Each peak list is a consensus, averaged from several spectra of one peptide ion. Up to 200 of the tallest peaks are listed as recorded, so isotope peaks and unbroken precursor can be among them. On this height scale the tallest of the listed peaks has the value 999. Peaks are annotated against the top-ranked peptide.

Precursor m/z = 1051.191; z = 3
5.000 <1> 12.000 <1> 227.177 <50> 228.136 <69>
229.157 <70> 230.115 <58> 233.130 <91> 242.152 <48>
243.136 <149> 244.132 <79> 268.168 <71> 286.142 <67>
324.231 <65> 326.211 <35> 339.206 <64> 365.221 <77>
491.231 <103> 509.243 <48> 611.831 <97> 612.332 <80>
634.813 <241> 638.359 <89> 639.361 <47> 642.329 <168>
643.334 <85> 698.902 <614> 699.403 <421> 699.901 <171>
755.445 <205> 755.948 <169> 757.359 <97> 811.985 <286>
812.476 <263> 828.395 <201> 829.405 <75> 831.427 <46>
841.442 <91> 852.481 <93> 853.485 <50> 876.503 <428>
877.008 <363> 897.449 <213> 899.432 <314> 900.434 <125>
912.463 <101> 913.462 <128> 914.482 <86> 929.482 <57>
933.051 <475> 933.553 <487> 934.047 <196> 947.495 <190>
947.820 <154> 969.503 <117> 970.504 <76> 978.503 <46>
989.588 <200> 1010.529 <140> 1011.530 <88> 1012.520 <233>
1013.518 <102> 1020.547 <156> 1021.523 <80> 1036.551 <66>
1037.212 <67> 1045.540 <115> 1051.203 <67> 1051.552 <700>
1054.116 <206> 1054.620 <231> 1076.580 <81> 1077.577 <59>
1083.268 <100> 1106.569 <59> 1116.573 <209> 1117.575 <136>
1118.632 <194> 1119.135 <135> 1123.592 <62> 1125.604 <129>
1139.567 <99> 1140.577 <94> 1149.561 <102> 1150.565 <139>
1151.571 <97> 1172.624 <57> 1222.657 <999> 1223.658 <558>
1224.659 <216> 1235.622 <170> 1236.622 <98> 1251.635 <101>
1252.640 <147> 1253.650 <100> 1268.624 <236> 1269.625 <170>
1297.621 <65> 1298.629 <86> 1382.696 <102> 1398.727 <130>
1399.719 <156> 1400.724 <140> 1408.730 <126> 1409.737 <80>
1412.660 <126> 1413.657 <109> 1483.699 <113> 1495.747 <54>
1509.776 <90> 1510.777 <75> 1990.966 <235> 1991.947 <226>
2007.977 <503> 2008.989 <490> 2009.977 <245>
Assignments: int PLI = 324.231 | y(3) = 365.221 | int PYFT = 509.243 | y(12)^2 = 611.831 | y(12)^2 iso1 = 612.332 | y(6) = 642.329 | y(6) iso1 = 643.334 | y(7) = 757.359 | y(8) = 828.395 | y(8) iso1 = 829.405 | y(9) = 899.432 | y(9) iso1 = 900.434 | b(9) = 978.503 | y(10) = 1012.520 | y(10) iso1 = 1013.518 | p^3 = 1051.203 | b(10) = 1106.569 | y(11) = 1125.604 | y(12) = 1222.657 | y(12) iso1 = 1223.658 | y(12) iso2 = 1224.659 | b(11) = 1235.622 | b(11) iso1 = 1236.622 | y(13) = 1408.730 | y(13) iso1 = 1409.737 | b(13) = 1495.747 | y(14) = 1509.776 | y(14) iso1 = 1510.777
Peptide call: GKSALM[Oxidation]FNLQEPYFTWPLIAADGGYAFK
Conf.: 99%
Alternative assignments: n/a
Modifications: oxidation on M6 | Elemental formula: C150H215N33O40S | Explained intensity: 25% | Backbone bonds with an ion: 14 of 27 | Order not fixed by the main ion series: G1-L9, P12-Y13, G23-Y25, A26-K28

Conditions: The biological material was derived from Escherichia coli. Fragmentation method: HCD.